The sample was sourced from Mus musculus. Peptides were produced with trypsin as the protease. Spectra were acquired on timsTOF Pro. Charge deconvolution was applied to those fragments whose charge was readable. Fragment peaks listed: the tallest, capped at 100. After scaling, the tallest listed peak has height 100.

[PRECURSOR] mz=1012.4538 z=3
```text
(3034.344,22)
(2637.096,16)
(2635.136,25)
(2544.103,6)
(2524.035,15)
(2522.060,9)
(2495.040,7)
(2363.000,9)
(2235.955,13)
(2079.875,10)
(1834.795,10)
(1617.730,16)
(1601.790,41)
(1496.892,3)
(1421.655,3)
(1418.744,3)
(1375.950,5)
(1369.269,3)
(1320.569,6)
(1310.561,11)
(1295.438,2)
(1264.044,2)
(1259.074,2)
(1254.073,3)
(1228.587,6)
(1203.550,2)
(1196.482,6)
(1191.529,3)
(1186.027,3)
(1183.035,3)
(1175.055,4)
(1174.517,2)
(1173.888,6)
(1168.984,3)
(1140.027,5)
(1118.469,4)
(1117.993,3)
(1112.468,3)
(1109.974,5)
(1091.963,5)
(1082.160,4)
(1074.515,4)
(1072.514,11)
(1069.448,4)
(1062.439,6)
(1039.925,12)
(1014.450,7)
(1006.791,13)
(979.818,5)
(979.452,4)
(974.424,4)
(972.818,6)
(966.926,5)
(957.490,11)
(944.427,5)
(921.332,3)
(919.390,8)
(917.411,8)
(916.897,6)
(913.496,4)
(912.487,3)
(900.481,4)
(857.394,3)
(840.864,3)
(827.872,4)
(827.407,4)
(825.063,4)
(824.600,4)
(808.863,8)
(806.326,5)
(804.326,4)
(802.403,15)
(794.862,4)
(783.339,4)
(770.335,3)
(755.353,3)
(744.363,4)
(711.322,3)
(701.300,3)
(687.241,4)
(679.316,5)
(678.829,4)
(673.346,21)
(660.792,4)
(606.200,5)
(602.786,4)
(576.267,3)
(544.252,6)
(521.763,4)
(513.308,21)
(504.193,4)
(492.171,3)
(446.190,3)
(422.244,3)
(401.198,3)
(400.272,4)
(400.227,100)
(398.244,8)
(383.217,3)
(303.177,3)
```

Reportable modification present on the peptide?
Yes. To report: carbamidomethylation on C22.

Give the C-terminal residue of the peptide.
That is arginine (R).

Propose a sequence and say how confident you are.
IQRPSTTQEGEEMETDMDGVQC(+57.02)IPQR [very high]

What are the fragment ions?
303.177 (y2); 400.227 (y3); 513.308 (y4); 673.346 (y5); 401.198 (y6 2+); 900.481 (y7); 957.490 (y8); 1072.514 (y9); 1203.550 (y10); 1062.439 (y18 2+); 398.244 (b3); 912.487 (b8); 678.829 (b12 2+); 808.863 (b14 2+); 916.897 (b16 2+); 1039.925 (b18 2+); 1117.993 (b20 2+); 2363.000 (b21); 2524.035 (y22-NH3); 1310.561 (y23-H2O 2+); 1006.791 (parent-NH3 3+)

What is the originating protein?
E3 ubiquitin-protein ligase HUWE1 (Huwe1, Q7TMY8), residues 479 to 504.

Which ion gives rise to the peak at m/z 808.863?
The ion b14 2+ gives the peak at m/z 808.863; it corresponds to the first 14 residues (IQRPSTTQEGEEME), charge 2+.